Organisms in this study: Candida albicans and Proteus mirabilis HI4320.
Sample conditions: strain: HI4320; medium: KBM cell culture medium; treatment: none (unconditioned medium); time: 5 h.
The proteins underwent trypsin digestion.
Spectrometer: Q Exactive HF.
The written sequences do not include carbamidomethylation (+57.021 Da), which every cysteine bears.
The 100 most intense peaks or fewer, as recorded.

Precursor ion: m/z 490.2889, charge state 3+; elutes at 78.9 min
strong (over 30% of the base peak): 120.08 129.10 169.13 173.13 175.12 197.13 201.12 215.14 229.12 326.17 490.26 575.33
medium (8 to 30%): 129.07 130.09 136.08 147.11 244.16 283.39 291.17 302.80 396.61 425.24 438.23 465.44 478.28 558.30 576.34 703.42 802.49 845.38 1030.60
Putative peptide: EIPVEVVKPGFVR (99%)
Modified residues: none; Molecular formula: C69H113N17O18; Calculated mass: 1467.8449 Da; Precursor mass error: -0.1 ppm; Explained intensity: 32%; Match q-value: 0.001; Protein match: Aminomethyltransferase (gcvT, B4F0N9); Residues: 346-358; Taxon: Proteus mirabilis; Neutral mass: 1467.845 Da
Assigned peaks: 175.12 = y1; 478.28 = y4; 575.33 = y5; 703.42 = y6; 802.49 = y7; 1030.60 = y9; 558.30 = y5-NH3; 215.14 = a2; 326.17 = int. PVE; 120.08 = immonium F